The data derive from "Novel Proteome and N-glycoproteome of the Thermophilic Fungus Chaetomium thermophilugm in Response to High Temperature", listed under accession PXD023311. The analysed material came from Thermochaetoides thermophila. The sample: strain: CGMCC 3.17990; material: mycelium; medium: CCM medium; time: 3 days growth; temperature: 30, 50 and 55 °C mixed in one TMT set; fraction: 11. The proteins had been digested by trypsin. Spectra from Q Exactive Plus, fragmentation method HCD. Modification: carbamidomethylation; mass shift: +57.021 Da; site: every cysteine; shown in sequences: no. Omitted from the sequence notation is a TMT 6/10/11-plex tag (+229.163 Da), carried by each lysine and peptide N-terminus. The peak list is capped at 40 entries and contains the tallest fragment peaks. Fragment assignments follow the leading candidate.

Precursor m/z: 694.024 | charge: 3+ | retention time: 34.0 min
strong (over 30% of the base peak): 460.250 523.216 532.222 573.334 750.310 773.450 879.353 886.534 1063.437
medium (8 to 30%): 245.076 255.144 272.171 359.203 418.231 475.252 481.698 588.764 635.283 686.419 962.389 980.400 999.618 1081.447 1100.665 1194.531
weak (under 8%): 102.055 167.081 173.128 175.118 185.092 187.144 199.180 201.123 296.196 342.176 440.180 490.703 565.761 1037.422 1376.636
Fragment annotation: y1 = 175.118, y2 = 272.171, y3 = 359.203, y4 = 460.250, y5 = 573.334, y6 = 686.419, y7 = 773.450, y8 = 886.534, y9 = 999.618, y10 = 1100.665, b2 = 418.231, b3 = 475.252, b4 = 635.283, b5 = 750.310, b6 = 879.353, b7 = 980.400, b8 = 1081.447, b9 = 1194.531, y2-NH3 = 255.144, y3-NH3 = 342.176, b7-H2O = 962.389, b8-H2O = 1063.437, b11-H2O = 1376.636, internal-SP-H2O = 167.081, internal-IS-CO = 173.128, internal-SP = 185.092, internal-IS = 201.123, internal-DE = 245.076, imm. E = 102.055
Peptide: GMGCDETTLISILTSPR (99%)
Modifications: only the fixed ones | Molecular formula: C84[13C]4H151N22[15N]O30S2 | Calculated monoisotopic mass: 2079.0543 Da | From protein: Annexin (CTHT_0042110, G0SAF7) | Position in protein: 238-254 | Taxon: Chaetomium thermophilum | Neutral mass: 2079.050 Da